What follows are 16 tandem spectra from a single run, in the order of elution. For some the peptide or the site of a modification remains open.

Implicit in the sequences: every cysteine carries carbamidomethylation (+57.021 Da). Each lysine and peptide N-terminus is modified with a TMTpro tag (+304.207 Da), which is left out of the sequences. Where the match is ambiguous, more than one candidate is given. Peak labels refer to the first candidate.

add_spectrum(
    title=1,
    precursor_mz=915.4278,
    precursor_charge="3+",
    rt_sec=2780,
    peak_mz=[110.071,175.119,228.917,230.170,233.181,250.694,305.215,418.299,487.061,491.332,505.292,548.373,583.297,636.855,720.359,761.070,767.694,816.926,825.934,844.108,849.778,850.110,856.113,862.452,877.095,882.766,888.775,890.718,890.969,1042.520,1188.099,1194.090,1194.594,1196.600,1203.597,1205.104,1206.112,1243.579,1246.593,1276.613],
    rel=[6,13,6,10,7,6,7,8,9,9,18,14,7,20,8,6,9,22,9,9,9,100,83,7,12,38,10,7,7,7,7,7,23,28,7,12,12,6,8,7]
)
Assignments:
mz,ion
110.071,Imm-H
175.119,y1
305.215,cleaved tag
418.299,b1
505.292,b7²⁺
583.297,y5
636.855,b10-H3PO4²⁺
720.359,y6
882.766,precursor-H3PO4³⁺
1042.520,y10-H3PO4
1276.613,y12-H3PO4
Suggested sequence: LSYAGGRPPS[Phospho]YAGS[Phospho]PVHHAAER, 85%
Formula: C108[13C]7H177N33[15N]2O39P2; Calculated mass: 2743.2594 Da; Precursor neutral mass: 2743.262 Da

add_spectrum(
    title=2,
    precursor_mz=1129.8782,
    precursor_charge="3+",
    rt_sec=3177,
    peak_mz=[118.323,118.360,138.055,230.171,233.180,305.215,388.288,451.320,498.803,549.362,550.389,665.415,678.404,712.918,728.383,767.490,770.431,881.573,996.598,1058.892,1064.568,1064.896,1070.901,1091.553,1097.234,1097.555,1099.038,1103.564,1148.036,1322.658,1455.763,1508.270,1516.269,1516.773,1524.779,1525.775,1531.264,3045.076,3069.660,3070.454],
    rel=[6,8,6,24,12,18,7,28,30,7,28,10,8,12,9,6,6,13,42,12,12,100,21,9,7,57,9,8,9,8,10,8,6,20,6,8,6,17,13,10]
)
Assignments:
mz,ion
305.215,cleaved tag
451.320,y1
549.362,y4²⁺
550.389,y2
665.415,y3
678.404,y6²⁺
712.918,y7-H3PO4²⁺
770.431,y8-H3PO4²⁺
881.573,b3
1097.234,precursor-H3PO4³⁺
1148.036,y14-H3PO4²⁺
Suggested sequence: SGKNS[Phospho]QEDSEDS[Phospho]EEKDVK, 65%; else SGKNSQEDS[Phospho]EDS[Phospho]EEKDVK, 35%
Precursor neutral mass: 3386.613 Da

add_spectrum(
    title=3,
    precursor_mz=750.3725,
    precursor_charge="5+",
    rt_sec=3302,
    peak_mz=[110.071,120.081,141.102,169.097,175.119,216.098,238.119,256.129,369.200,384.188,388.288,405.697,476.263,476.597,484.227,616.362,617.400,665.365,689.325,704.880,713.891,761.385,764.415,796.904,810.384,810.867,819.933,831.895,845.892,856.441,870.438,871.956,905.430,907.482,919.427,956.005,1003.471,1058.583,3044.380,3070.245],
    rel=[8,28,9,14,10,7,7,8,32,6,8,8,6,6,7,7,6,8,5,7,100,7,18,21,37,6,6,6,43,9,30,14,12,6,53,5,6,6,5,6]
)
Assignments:
mz,ion
110.071,Imm-H
120.081,Imm-F
141.102,internal-PA-CO
169.097,internal-PA
175.119,y1
216.098,internal-SQ
238.119,internal-PAS-H2O
256.129,internal-PAS
369.200,y3
384.188,internal-PASQ
405.697,y8²⁺
476.263,y11³⁺
476.597,y11³⁺ 13C
484.227,y4
616.362,b3-H3PO4
665.365,y10²⁺
689.325,b9²⁺
704.880,y11-H2O²⁺
713.891,y11²⁺
761.385,b13-H3PO4²⁺
764.415,y12²⁺
796.904,b14-H3PO4²⁺
810.384,y8
819.933,y13-NH3²⁺
845.892,b14²⁺
870.438,b15-H3PO4²⁺
871.956,y14²⁺
907.482,y15²⁺
919.427,b15²⁺
956.005,y16²⁺
1003.471,b17²⁺
Suggested sequence: S[Phospho]LEPSENVHGAGGAFPASQTPSKPASADGHR, 80%; else SLEPS[Phospho]ENVHGAGGAFPASQTPSKPASADGHR, 10%
Precursor neutral mass: 3746.826 Da

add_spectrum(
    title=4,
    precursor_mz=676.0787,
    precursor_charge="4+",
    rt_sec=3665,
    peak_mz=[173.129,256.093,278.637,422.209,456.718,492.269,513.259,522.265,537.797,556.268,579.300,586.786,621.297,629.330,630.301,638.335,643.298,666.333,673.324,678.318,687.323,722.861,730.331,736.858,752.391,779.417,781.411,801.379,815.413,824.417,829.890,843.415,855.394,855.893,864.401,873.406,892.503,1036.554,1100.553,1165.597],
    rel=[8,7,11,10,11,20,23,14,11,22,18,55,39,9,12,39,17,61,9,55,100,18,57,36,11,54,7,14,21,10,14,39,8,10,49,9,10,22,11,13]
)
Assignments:
mz,ion
278.637,y4²⁺
422.209,b5²⁺
456.718,b6-H2O²⁺
492.269,y4-CH4SO
513.259,b7-H2O²⁺
522.265,b7²⁺
537.797,b8-H3PO4²⁺
556.268,y4
579.300,y5-CH4SO
586.786,b8²⁺
621.297,b9-H2O²⁺
630.301,b9²⁺
638.335,b10-H3PO4²⁺
643.298,y5
666.333,y6-CH4SO
678.318,b10-H2O²⁺
687.323,b10²⁺
730.331,y6
736.858,b11²⁺
752.391,b12-H3PO4²⁺
779.417,y7-CH4SO
801.379,b12²⁺
824.417,b14-H3PO4²⁺
829.890,b13²⁺
864.401,b14-H2O²⁺
873.406,b14²⁺
892.503,y8-CH4SO
1036.554,y10-CH4SO
1100.553,y10
1165.597,y11-CH4SO
Suggested sequence: RS[Phospho]SAGSLESNVEGSIISSPHM[Oxidation]R, 40%; else RSS[Phospho]AGSLESNVEGSIISSPHM[Oxidation]R, 35%; else RSSAGS[Phospho]LESNVEGSIISSPHM[Oxidation]R, 25%
Precursor neutral mass: 2700.286 Da

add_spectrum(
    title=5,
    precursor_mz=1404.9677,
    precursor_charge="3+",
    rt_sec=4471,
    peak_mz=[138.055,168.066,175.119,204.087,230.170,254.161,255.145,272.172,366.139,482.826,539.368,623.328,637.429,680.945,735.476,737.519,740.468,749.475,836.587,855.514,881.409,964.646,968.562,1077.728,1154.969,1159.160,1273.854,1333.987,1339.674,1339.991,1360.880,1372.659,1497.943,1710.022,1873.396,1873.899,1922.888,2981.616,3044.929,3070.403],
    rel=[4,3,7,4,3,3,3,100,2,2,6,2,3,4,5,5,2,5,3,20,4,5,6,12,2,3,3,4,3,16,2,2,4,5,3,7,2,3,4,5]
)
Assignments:
mz,ion
175.119,y1
254.161,y2-H2O
255.145,y2-NH3
272.172,y2
482.826,b3²⁺
539.368,b4²⁺
623.328,y5
637.429,b6²⁺
680.945,b7²⁺
737.519,b1
740.468,b8-H2O²⁺
749.475,b8²⁺
836.587,b2
855.514,b10²⁺
881.409,y7
964.646,b3
968.562,b12²⁺
1077.728,b4
1273.854,b6
1360.880,b7
1497.943,b8
1710.022,b10
Suggested sequence: KVQIPVSHPDPEPVS[Phospho]DNEDDS[Phospho]YDEEVHDPR, 55%; else KVQIPVSHPDPEPVSDNEDDS[Phospho]Y[Phospho]DEEVHDPR, 20%; else KVQIPVSHPDPEPVS[Phospho]DNEDDSY[Phospho]DEEVHDPR, 15%
Precursor neutral mass: 4211.881 Da

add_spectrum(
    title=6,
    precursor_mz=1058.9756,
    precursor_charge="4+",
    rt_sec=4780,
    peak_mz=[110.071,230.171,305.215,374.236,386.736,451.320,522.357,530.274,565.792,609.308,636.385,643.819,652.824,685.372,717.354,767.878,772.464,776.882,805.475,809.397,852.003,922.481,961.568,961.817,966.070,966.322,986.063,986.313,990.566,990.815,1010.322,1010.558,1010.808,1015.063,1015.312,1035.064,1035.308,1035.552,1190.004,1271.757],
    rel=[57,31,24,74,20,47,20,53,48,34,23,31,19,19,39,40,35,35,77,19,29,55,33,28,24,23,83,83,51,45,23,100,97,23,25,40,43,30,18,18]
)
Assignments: no ion series assigned
Suggested sequence: no reliable match
Precursor neutral mass: 4231.873 Da

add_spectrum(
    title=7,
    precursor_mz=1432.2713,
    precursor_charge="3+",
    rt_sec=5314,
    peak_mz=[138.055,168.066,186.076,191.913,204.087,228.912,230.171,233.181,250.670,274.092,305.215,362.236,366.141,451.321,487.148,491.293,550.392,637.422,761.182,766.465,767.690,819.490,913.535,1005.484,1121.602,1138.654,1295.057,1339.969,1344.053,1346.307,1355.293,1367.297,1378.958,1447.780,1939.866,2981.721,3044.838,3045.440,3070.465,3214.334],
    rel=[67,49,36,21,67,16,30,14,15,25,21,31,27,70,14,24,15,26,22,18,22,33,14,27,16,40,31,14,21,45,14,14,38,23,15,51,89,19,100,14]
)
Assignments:
mz,ion
305.215,cleaved tag
362.236,b1
451.321,y1
550.392,y2
637.422,y3
766.465,y4
913.535,y5
1005.484,b7
1138.654,y7
1447.780,y10-CH4SO
Suggested sequence: GPSSQEDES[Phospho]GGLEDS[Phospho]PDRGACSTPEM[Oxidation]PQFESVK, 30%; else GPSSQEDES[Phospho]GGLEDSPDRGACST[Phospho]PEM[Oxidation]PQFESVK, 15%; else GPSSQEDESGGLEDS[Phospho]PDRGACST[Phospho]PEM[Oxidation]PQFESVK, 10%; else GPSSQEDES[Phospho]GGLEDSPDRGACS[Phospho]TPEM[Oxidation]PQFESVK, 10%
Precursor neutral mass: 4293.792 Da

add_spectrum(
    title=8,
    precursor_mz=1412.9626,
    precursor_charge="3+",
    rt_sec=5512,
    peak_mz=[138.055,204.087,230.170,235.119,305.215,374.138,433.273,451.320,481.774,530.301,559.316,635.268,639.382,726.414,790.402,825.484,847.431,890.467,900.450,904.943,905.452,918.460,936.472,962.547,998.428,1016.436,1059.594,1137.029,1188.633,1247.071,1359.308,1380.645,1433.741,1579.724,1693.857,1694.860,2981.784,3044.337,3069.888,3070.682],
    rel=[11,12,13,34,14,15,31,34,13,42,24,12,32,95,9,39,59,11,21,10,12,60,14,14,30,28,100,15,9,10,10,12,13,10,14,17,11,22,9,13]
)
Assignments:
mz,ion
235.119,internal-PH
305.215,cleaved tag
374.138,internal-PM[Oxidation]E
433.273,b1
451.320,y1
481.774,y6²⁺
530.301,y7²⁺
559.316,b3-H3PO4
635.268,internal-PYSSAE
639.382,y3
726.414,y4
790.402,b6-H3PO4
825.484,y5
847.431,y13²⁺
904.943,y14²⁺
905.452,y14²⁺ 13C
918.460,b7-H3PO4
962.547,y6
998.428,b7-H2O
1016.436,b7
1059.594,y7
1188.633,y8
1433.741,y11
1693.857,y13
1694.860,y13 13C
Suggested sequence: QGS[Phospho]GSSQPM[Oxidation]EVQEGYGFGSDDPYSSAEPHVSGMK, 80%; else QGSGS[Phospho]SQPM[Oxidation]EVQEGYGFGSDDPYSSAEPHVSGMK, 10%
Precursor neutral mass: 4235.866 Da

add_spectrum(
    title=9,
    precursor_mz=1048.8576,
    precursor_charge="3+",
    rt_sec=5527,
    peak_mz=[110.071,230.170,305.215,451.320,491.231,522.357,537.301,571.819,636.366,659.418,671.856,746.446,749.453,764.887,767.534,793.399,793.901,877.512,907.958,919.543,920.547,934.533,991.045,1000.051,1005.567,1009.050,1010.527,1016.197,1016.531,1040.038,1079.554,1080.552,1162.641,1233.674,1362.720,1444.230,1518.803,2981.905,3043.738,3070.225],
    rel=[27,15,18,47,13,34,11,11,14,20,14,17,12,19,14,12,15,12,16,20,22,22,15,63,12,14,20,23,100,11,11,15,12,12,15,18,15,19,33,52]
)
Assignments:
mz,ion
110.071,Imm-H
305.215,cleaved tag
451.320,y1
522.357,y2
537.301,b2-H3PO4
571.819,b7-H3PO4²⁺
636.366,b3-H3PO4
659.418,y3
671.856,b9-H3PO4²⁺
746.446,y4
749.453,b4-H3PO4
764.887,b11-H3PO4²⁺
793.399,b12-H3PO4²⁺
793.901,b12-H3PO4²⁺ 13C
877.512,b5-H3PO4
934.533,y6
1005.567,b6-H3PO4
1016.197,precursor-H3PO4³⁺
1162.641,y8
1233.674,y9
1362.720,y10
1518.803,y12
Suggested sequence: YS[Phospho]VLQQHAEADGVEALDSTSHAK, 99%
Formula: C120[13C]14H213N32[15N]4O48P; Calculated mass: 3143.5422 Da; Precursor neutral mass: 3143.551 Da

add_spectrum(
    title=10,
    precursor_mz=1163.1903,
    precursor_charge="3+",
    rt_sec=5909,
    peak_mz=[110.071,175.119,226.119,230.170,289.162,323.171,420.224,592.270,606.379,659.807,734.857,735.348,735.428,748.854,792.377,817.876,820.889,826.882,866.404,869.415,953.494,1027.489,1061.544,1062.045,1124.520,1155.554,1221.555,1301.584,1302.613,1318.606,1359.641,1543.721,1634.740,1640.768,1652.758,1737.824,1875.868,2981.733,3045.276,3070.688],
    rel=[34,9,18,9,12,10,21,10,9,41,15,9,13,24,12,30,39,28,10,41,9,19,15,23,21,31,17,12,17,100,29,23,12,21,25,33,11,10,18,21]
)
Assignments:
mz,ion
110.071,Imm-H
175.119,y1
226.119,internal-PQ
289.162,y2
323.171,internal-PPQ
420.224,internal-PPPQ
592.270,y5
606.379,b3
659.807,y12²⁺
735.428,b4
748.854,b11²⁺
820.889,y15²⁺
826.882,b13-H3PO4²⁺
869.415,y16²⁺
953.494,b6
1155.554,b8
1221.555,y11
1301.584,y12-NH3
1302.613,b9
1318.606,y12
1359.641,b10
1543.721,y14
1640.768,y15
1652.758,b13-H3PO4
1737.824,y16
Suggested sequence: SLTEMSSDFGHSS[Phospho]PPPQPPSMNSLSSENR, 95%; else SLTEMSSDFGHS[Phospho]SPPPQPPSMNSLSSENR, 5%
Formula: C136[13C]7H225N38[15N]2O55PS2; Calculated mass: 3486.5394 Da; Precursor neutral mass: 3486.549 Da

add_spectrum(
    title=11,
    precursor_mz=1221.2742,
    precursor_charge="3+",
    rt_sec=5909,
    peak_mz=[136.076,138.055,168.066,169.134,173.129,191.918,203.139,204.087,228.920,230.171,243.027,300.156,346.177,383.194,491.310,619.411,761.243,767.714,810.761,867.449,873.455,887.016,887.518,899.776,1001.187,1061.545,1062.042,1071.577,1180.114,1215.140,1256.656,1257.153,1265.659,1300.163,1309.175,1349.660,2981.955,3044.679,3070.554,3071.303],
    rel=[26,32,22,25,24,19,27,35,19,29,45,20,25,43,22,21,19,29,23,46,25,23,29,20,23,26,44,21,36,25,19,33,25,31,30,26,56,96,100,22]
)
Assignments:
mz,ion
136.076,Imm-Y
203.139,y2
887.016,b7²⁺
887.518,b7²⁺ 13C
1071.577,b11-H3PO4²⁺
1215.140,b14-H3PO4²⁺
1265.659,b15-H3PO4²⁺
1309.175,b16-H3PO4²⁺
1349.660,b16-NH3²⁺
Suggested sequence: KDKEETEGNES[Phospho]SEATSPVNAIYSLA, 75%; else KDKEETEGNESS[Phospho]EATSPVNAIYSLA, 10%
Precursor neutral mass: 3660.801 Da

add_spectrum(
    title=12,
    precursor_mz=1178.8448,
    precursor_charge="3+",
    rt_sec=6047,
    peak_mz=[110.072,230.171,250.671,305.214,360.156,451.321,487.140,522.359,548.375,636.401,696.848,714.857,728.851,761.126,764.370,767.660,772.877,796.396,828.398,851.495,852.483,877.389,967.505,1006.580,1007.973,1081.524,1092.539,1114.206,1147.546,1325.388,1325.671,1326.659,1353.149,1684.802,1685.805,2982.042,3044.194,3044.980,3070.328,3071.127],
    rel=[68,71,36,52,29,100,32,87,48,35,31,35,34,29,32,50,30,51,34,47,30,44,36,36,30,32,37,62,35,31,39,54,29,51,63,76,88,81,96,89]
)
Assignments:
mz,ion
110.072,Imm-H
305.214,cleaved tag
360.156,internal-PFD
451.321,y1
522.359,y2
636.401,y3
851.495,y5
1325.671,y9
1684.802,y12
1685.805,y12 13C
Suggested sequence: M[Oxidation]GQAGS[Phospho]TISNS[Phospho]HAQPFDFPDDSQNAK, 30%; else M[Oxidation]GQAGS[Phospho]TIS[Phospho]NSHAQPFDFPDDSQNAK, 25%; else M[Oxidation]GQAGS[Phospho]T[Phospho]ISNSHAQPFDFPDDSQNAK, 15%; else M[Oxidation]GQAGST[Phospho]ISNS[Phospho]HAQPFDFPDDSQNAK, 10%
Precursor neutral mass: 3533.513 Da

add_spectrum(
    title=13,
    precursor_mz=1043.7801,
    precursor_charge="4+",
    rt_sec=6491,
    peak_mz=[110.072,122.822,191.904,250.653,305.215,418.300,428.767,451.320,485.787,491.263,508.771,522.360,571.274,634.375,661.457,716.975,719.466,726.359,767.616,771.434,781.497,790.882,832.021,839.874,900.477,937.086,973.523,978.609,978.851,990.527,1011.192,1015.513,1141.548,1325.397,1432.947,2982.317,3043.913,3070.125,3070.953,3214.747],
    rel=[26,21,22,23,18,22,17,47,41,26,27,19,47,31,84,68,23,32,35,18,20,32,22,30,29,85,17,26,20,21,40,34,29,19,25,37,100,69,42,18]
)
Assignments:
mz,ion
110.072,Imm-H
305.215,cleaved tag
418.300,b1
451.320,y1
661.457,y3
716.975,y7²⁺
781.497,y8²⁺
832.021,y9²⁺
937.086,y11²⁺
978.609,y12-H3PO4²⁺
978.851,y20³⁺
1432.947,y7
Suggested sequence: ITNHEDGS[Phospho]PVNEPNETT[Phospho]PLTEPEKLPLK, 65%; else ITNHEDGSPVNEPNET[Phospho]T[Phospho]PLTEPEKLPLK, 10%; else IT[Phospho]NHEDGSPVNEPNETT[Phospho]PLTEPEKLPLK, 5%
Precursor neutral mass: 4171.091 Da

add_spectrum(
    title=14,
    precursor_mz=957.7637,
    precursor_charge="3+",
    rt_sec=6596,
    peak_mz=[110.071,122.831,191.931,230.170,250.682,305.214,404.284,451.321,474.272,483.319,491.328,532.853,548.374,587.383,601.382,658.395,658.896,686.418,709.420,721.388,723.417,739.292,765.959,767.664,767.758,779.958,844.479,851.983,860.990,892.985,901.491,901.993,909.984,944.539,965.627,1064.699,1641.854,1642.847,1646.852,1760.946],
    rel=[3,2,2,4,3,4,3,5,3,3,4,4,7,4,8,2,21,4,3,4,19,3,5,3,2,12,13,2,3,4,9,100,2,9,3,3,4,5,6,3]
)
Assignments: no ion series assigned
Suggested sequence: unassigned
Precursor neutral mass: 2870.269 Da

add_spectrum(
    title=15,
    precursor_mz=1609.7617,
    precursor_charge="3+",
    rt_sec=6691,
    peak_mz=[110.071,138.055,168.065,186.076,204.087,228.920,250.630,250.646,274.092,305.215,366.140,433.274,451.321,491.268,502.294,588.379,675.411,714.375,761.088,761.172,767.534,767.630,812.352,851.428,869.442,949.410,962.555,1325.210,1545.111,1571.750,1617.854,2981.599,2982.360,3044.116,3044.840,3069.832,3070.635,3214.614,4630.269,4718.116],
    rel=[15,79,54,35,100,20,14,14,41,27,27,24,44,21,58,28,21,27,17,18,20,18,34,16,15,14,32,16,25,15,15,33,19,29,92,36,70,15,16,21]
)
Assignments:
mz,ion
110.071,Imm-H
305.215,cleaved tag
433.274,b1
451.321,y1
502.294,b2-H3PO4
588.379,y2
675.411,y3
714.375,b4-H3PO4
812.352,b4
851.428,b5-H3PO4
949.410,b5
962.555,y6
1617.854,y12
Suggested sequence: QS[Phospho]PDHPTLGASVLHITENGPTEVDYS[Phospho]PSDIQDSSLSHK, 35%; else QS[Phospho]PDHPTLGAS[Phospho]VLHITENGPTEVDYSPSDIQDSSLSHK, 5%
Precursor neutral mass: 4826.263 Da

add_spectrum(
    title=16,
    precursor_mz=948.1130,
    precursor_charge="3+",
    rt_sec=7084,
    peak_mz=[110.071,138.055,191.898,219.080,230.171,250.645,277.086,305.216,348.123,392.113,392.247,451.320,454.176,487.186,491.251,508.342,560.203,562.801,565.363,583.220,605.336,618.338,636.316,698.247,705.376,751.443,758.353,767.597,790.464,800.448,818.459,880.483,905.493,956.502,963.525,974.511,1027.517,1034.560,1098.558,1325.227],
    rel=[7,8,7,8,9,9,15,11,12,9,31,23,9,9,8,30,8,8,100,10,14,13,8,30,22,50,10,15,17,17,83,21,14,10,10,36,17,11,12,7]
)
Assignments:
mz,ion
219.080,internal-AM[Oxidation]
277.086,internal-M[Oxidation]E
305.216,cleaved tag
348.123,internal-AM[Oxidation]E
392.113,internal-M[Oxidation]ED
392.247,b1
451.320,y1
508.342,y2
560.203,internal-PAM[Oxidation]ED
565.363,y3
618.338,b3
705.376,b4
751.443,y4
790.464,a5
800.448,b5-H2O
818.459,b5
880.483,y5
905.493,b6
963.525,y6-CH4SO
974.511,b7-H3PO4
1027.517,y6
1034.560,y7-CH4SO
1098.558,y7
Suggested sequence: SPESLSS[Phospho]PAM[Oxidation]EDLAM[Oxidation]EWGGK, 98%
Formula: C106[13C]14H191N24[15N]4O44PS2; Calculated mass: 2841.3099 Da; Precursor neutral mass: 2841.317 Da

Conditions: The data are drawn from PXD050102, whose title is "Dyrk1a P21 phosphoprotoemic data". The sample was obtained from Mus musculus. Sample conditions: material: whole brain; time: postnatal day 21; extract: phosphopeptide immunoaffinity enrichment. The enzyme used for digestion was trypsin. Mass spectrometer: Orbitrap Fusion. Fragmentation method: HCD.